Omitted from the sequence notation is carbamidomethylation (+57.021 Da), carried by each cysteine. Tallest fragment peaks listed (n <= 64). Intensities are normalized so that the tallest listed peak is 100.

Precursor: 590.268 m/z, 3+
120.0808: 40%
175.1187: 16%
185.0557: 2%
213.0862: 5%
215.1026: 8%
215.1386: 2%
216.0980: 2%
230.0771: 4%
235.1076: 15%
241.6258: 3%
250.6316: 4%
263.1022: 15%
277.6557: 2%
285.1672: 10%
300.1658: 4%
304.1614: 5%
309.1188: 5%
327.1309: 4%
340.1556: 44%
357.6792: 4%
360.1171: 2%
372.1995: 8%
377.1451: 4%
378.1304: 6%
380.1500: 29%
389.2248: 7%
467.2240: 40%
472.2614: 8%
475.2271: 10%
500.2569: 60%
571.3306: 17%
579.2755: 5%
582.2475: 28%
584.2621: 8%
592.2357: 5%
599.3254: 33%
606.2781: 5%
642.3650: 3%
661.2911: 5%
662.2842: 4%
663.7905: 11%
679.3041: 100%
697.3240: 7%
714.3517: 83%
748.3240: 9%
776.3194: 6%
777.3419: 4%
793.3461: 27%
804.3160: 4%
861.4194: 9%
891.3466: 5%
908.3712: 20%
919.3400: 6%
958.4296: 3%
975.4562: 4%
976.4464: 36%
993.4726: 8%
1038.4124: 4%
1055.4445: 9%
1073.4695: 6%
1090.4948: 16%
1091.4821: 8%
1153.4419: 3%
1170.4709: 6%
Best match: RQSQVDFDNPDYER
Conf.: confident
Molecular formula: C74H109N23O28 | Bonds covered: 12 of 13 | Taxon: Homo sapiens | Precursor neutral mass: 1767.782 Da | Residues whose order the peaks leave open: R1-Q2
Labelled peaks:
120.0808: 40% "imm. F"
175.1187: 16% "y1"
185.0557: 2% "?"
213.0862: 5% "PD internal"
215.1026: 8% "VD internal"
215.1386: 2% "?"
216.0980: 2% "QS internal"
230.0771: 4% "DN internal"
235.1076: 15% "DF-CO internal"
241.6258: 3% "b4-H2O++"
250.6316: 4% "b4++"
263.1022: 15% "DF internal"
277.6557: 2% "?"
285.1672: 10% "b2"
300.1658: 4% "b5++"
304.1614: 5% "y2"
309.1188: 5% "?"
327.1309: 4% "DNP internal"
340.1556: 44% "y5++"
357.6792: 4% "b6++"
360.1171: 2% "?"
372.1995: 8% "b3"
377.1451: 4% "FDN internal"
378.1304: 6% "DFD internal"
380.1500: 29% "?"
389.2248: 7% "?"
467.2240: 40% "y3"
472.2614: 8% "a4"
475.2271: 10% "?"
500.2569: 60% "b4"
571.3306: 17% "a5"
579.2755: 5% "?"
582.2475: 28% "y4"
584.2621: 8% "precursor-H2O+++"
592.2357: 5% "?"
599.3254: 33% "b5"
606.2781: 5% "?"
642.3650: 3% "?"
661.2911: 5% "y5-H2O"
662.2842: 4% "?"
663.7905: 11% "?"
679.3041: 100% "y5"
697.3240: 7% "b6-NH3"
714.3517: 83% "b6"
748.3240: 9% "?"
776.3194: 6% "y6-NH3"
777.3419: 4% "?"
793.3461: 27% "y6"
804.3160: 4% "?"
861.4194: 9% "b7"
891.3466: 5% "y7-NH3"
908.3712: 20% "y7"
919.3400: 6% "?"
958.4296: 3% "b8-H2O"
975.4562: 4% "?"
976.4464: 36% "b8"
993.4726: 8% "?"
1038.4124: 4% "y8-NH3"
1055.4445: 9% "y8"
1073.4695: 6% "b9-NH3"
1090.4948: 16% "b9"
1091.4821: 8% "?"
1153.4419: 3% "y9-NH3"
1170.4709: 6% "y9"

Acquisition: Taxon: Homo sapiens. For these spectra the fragmentation method was HCD.